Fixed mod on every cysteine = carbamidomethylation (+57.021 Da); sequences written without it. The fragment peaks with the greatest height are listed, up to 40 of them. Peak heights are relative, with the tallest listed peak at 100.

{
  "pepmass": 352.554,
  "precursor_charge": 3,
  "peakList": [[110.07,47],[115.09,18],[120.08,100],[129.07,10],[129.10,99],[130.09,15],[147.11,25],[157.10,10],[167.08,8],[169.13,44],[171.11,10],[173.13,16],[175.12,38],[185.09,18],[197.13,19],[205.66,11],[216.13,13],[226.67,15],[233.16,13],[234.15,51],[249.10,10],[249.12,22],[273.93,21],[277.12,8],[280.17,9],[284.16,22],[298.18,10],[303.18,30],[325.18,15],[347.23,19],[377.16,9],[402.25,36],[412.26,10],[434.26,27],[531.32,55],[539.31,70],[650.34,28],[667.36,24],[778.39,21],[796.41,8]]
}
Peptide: LKPVSPSISK (very high, 99%)
Formula: C48H86N12O14 | Monoisotopic mass: 1054.6386 Da | Backbone bonds with an ion: 5 of 9
Peak labels:
- 129.10: y(1)-18
- 130.09: y(1)-17
- 147.11: y(1)
- 216.13: y(2)-18
- 234.15: y(2)
- 347.23: y(3)
- 434.26: y(4)
- 531.32: y(5)

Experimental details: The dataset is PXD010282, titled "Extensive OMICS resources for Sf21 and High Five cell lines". Organisms in this study: Spodoptera frugiperda and Trichoplusia ni. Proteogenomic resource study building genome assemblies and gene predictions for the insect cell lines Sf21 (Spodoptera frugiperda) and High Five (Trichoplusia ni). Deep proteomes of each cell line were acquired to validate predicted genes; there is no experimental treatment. Recorded for this sample: strain: Sf21; material: cells; extract: tryptic peptides, high pH reversed-phase prefractionated; method: MaxQuant Andromeda peak list, HCD FTMS. The proteins underwent trypsin digestion. The software merged each recognised isotope cluster into one peak at charge 1.